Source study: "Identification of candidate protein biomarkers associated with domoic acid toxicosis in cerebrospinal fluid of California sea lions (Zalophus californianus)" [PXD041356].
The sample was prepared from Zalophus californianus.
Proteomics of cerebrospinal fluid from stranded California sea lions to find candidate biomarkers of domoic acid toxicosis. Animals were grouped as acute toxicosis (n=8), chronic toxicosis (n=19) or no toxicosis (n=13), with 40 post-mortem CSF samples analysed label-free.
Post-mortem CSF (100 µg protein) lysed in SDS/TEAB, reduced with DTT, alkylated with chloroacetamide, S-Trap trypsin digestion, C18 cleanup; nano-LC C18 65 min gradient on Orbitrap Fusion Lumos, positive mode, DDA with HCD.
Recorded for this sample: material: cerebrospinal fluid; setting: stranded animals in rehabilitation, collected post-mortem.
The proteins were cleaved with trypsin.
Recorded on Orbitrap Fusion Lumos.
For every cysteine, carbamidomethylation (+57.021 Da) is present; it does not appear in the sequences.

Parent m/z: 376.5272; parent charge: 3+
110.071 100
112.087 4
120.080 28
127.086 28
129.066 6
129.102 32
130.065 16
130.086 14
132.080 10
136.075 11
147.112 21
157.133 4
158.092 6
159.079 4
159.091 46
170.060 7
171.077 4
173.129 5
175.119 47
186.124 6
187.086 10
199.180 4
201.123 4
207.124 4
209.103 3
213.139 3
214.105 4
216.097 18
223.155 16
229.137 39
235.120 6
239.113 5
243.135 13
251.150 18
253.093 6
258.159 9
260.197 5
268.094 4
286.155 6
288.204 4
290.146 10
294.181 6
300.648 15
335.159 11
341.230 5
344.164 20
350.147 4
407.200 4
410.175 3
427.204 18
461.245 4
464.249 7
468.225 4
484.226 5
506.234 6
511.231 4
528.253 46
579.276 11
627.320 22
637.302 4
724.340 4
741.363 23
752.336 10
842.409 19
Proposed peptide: VWTNVTHDR
Probability: 98%
Could also be: none close
Mods: none
Theoretical neutral mass: 1126.5520 Da
Precursor mass error: +6.9 ppm
Bond coverage: 7 of 8
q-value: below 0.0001
Source protein: Alpha-adducin (ADD1, A0A6J2DE88)
Assigned peaks: {"imm. H": 110.071, "imm. R-NH3": 112.087, "y1-NH3": 158.092, "imm. W": 159.091, "int. VT-CO": 173.129, "y1": 175.119, "int. VT": 201.123, "y3^2": 214.105, "int. TN": 216.097, "int. TH": 239.113, "int. HD": 253.093, "a2": 258.159, "b2": 286.155, "y2": 290.146, "y3-NH3": 410.175, "y3": 427.204, "b8-H2O^2": 468.225, "y8-NH3^2": 506.234, "y4-NH3": 511.231, "y4": 528.253, "y5": 627.320, "y6-NH3": 724.340, "y6": 741.363, "y7": 842.409}